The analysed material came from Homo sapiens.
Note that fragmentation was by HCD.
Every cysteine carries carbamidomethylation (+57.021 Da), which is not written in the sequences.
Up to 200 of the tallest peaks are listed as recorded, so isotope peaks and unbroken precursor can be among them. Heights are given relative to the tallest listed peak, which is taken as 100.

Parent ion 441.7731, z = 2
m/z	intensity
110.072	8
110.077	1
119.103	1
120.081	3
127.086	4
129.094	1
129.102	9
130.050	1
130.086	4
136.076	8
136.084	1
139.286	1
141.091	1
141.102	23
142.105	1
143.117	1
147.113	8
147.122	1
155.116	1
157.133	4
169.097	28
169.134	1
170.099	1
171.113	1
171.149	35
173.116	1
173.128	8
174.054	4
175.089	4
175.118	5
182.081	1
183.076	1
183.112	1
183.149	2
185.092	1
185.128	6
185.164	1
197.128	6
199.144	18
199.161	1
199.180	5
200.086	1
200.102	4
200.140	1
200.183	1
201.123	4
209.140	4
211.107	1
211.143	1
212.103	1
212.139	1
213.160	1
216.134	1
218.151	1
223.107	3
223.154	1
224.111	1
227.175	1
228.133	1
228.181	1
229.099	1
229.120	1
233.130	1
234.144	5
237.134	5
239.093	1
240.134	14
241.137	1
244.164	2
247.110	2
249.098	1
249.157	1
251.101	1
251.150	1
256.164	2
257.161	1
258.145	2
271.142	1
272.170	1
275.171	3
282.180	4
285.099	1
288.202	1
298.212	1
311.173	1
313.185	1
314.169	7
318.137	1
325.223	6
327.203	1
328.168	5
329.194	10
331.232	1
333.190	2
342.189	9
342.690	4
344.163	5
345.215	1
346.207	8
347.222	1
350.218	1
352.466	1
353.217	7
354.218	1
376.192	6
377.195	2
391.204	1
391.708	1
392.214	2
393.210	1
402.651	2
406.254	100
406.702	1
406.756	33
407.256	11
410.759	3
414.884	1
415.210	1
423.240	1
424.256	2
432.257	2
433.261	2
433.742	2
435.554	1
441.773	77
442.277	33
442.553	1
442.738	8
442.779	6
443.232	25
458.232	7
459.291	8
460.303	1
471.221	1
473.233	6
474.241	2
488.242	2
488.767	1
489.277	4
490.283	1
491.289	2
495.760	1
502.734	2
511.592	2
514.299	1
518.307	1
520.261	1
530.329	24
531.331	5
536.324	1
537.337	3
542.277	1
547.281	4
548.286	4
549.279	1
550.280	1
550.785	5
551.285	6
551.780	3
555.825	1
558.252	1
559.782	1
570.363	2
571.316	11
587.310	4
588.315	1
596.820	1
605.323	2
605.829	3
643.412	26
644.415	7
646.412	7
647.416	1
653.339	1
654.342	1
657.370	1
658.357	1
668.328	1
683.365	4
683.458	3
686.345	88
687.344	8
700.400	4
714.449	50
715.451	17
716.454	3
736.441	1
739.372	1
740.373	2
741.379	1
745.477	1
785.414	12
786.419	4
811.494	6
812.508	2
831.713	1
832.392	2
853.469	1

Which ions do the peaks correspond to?
147.11 y1 | 275.17 y2 | 346.21 y3 | 459.29 y4 | 530.33 y5 | 643.41 y6 | 714.45 y7 | 811.49 y8 | 406.25 y8(2+) | 169.10 b2 | 240.13 b3 | 353.22 b4 | 424.26 b5 | 537.34 b6 | 736.44 b8 | 129.10 y1-H2O | 130.09 y1-NH3 | 257.16 y2-H2O | 258.15 y2-NH3 | 141.10 a2 | 212.14 a3 | 325.22 a4 | 433.26 precursor-NH3(2+) | 441.77 precursor(2+) | 157.13 int(AL-CO) | 185.13 int(AL) | 200.10 int(AQ) | 256.16 int(ALA) | 282.18 int(PAL) | 298.21 int(LAL) | 313.19 int(LAQ) | 142.11 a2 isotope | 170.10 b2 isotope | 241.14 b3 isotope | 354.22 b4 isotope | 406.76 y8(2+) isotope | 407.26 y8(2+) 2nd isotope | 442.28 precursor(2+) isotope | 442.78 precursor(2+) 2nd isotope | 531.33 y5 isotope | 644.42 y6 isotope | 715.45 y7 isotope | 716.45 y7 2nd isotope

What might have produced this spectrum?
- APALALAQK	0.99

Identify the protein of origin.
Multifunctional protein CAD (CAD, P27708), residues 1513 to 1521.

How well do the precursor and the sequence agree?
The mass error is -2.0 ppm, as the calculated m/z is 441.7740.

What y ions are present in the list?
y1, y2, y3, y4, y5, y6, y7 and y8.